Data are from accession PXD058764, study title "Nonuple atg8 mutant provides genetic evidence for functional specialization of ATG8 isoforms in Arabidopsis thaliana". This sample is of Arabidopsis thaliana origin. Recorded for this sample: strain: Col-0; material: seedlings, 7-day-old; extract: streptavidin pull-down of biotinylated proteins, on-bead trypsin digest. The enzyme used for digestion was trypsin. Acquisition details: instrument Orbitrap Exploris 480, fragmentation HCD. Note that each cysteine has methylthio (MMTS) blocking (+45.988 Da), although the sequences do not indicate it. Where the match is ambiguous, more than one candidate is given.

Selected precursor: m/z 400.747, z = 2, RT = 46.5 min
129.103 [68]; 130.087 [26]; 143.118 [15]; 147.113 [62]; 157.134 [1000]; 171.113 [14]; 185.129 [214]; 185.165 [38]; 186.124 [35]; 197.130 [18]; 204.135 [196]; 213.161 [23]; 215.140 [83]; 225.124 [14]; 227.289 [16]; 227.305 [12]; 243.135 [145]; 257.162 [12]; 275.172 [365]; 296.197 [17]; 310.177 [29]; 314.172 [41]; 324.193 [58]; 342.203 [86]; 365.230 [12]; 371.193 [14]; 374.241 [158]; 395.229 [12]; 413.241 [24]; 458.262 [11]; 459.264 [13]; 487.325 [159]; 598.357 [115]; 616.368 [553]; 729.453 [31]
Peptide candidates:
#1 AIELVAGK - 0.99
PTMs: none; Elemental formula: C36H65N9O11; Monoisotopic mass: 799.4804 Da; Explained intensity: 96%; Residues the ladder does not order: none
Ions assigned: y1-H2O 129.10, y1-NH3 130.09, VA-CO internal 143.12, y1 147.11, a2 157.13, VA internal 171.11, b2 185.13, LV-CO internal 185.17, y2-H2O 186.12, y2 204.14, LV internal 213.16, IE-CO internal 215.14, IE-H2O internal 225.12, IE internal 243.14, y3-H2O 257.16, y3 275.17, b3 314.17, ELV-H2O internal 324.19, ELV internal 342.20, y7++ 365.23, y4 374.24, ELVA internal 413.24, y5 487.33, y6-H2O 598.36, y6 616.37, y7 729.45